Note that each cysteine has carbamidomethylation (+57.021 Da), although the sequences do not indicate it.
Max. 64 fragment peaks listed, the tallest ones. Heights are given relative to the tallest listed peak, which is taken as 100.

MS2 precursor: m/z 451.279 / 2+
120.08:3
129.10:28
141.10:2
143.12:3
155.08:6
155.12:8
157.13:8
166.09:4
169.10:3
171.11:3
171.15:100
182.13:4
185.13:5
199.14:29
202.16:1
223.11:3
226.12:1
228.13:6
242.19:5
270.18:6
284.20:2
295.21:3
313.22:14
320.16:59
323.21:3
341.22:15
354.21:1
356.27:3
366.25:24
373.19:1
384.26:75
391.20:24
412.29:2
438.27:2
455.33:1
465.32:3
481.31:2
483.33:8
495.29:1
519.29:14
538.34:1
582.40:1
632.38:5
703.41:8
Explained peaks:
ion	m/z
y1 +F	166.09
y2 +G	223.11
y3 +P	320.16
y4 +A	391.20
y5 +K	519.29
y6 +I	632.38
y7 +A	703.41
b2 +VV	199.14
b3 +A	270.18
b6 +IKA	582.40
y4-H2O	373.19
a2	171.15
a3	242.19
int AP-CO	141.10
int VA-CO	143.12
int PG	155.08
int AI-CO	157.13
int AP	169.10
int VA	171.11
int AI	185.13
int APG	226.12
int VAI	284.20
int AIK	313.22
int KAPG	354.21
int AIKA	384.26
int VAIK	412.29
Imm-F	120.08
Candidate: VVAIKAPGF, 99%
Mods: none; Explained intensity: 78%; Bond coverage: 7 of 8; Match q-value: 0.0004; Measured neutral mass: 900.543 Da; Residues the ladder does not order: none

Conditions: Source species: Caenorhabditis elegans. Sample conditions: strain: syp-4::ha(ie29); gfp::cosa-1(meIs8); genotype: HA-tagged SYP-4, GFP-tagged COSA-1; material: meiotic nuclei from germline; time: young adult (48 hours after L1); medium: peptone-enriched nematode growth medium with E. coli OP50; treatment: bait: anti-HA antibody (SYP-4::HA); extract: anti-HA immunoprecipitation, in-gel digestion. Proteolysis: chymotrypsin.